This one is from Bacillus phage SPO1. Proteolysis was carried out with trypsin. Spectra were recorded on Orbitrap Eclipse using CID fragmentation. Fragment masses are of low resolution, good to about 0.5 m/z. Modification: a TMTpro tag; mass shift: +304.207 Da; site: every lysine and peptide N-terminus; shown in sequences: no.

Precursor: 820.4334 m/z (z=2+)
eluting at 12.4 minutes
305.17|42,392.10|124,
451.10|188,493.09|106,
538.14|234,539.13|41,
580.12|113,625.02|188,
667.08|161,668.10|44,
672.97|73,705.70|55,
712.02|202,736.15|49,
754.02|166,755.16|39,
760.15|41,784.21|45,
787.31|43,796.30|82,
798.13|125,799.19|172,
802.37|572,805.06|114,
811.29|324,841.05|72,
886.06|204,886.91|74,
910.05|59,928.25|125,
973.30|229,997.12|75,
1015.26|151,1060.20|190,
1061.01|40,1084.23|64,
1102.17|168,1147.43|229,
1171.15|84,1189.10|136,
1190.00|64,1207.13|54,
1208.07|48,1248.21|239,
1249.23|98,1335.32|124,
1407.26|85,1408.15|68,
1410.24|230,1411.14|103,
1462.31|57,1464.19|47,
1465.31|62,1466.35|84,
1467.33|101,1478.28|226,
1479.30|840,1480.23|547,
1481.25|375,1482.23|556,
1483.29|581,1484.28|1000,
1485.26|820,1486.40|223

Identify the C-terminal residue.
K, lysine.

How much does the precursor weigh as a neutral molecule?
Subtract 1.00728 from the m/z and multiply the result by 2: 1638.852 Da.

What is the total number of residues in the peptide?
11 residues long.

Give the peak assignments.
{"y1": 451.10, "y2": 538.14, "y3": 625.02, "y4": 712.02, "y5": 799.19, "y6": 886.06, "y7": 973.30, "y8": 1060.20, "y9": 1147.43, "y10": 1248.21, "b1": 392.10, "b2": 493.09, "b3": 580.12, "b4": 667.08, "b5": 754.02, "b6": 841.05, "b7": 928.25, "b8": 1015.26, "b9": 1102.17, "b10": 1189.10, "b5-H2O": 736.15, "b7-H2O": 910.05, "b8-H2O": 997.12, "b9-H2O": 1084.23, "b10-H2O": 1171.15, "parent-H2O++": 811.29, "y2 isotope": 539.13, "b4 isotope": 668.10, "b5 isotope": 755.16, "y6 isotope": 886.91, "y8 isotope": 1061.01, "b10 isotope": 1190.00, "y10 isotope": 1249.23}

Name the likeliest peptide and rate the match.
STSSSSSSSSK
Confidence: very strong

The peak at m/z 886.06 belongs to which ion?
The ion observed at m/z 886.06 is y6. It represents the last 6 residues (SSSSSK), charge 1+.

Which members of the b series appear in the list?
b1, b2, b3, b4, b5, b6, b7, b8, b9 and b10.

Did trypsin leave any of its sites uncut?
None.